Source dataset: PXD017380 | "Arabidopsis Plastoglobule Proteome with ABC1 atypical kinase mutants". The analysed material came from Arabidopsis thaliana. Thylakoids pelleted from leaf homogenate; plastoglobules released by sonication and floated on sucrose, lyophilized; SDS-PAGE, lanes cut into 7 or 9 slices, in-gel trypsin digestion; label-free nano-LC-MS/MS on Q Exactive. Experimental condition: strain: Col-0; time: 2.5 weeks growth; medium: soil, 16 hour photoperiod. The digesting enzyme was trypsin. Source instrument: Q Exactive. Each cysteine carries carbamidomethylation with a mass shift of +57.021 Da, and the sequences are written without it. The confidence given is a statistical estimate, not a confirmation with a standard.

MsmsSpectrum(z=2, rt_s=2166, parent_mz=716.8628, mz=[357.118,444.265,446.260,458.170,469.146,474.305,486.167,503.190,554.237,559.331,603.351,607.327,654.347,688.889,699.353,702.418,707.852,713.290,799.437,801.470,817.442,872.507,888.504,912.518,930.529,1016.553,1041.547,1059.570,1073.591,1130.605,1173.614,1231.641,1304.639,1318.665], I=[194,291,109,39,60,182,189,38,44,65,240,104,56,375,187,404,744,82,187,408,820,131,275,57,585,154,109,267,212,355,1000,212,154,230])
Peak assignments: 357.12 is b3-NH3, 474.31 is y4, 486.17 is b4-NH3, 503.19 is b4, 603.35 is y5, 702.42 is y6, 707.85 is parent-H2O++, 713.29 is b6-H2O, 799.44 is y7-H2O, 817.44 is y7, 912.52 is y8-H2O, 930.53 is y8, 1059.57 is y9, 1173.61 is y10
Possible sequences:
1) QMNELDVESVLR (99%)
Calculated mass: 1431.7028 Da | Error: +5.8 ppm | Bond coverage: 7 of 11 | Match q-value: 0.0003 | Precursor neutral mass: 1431.711 Da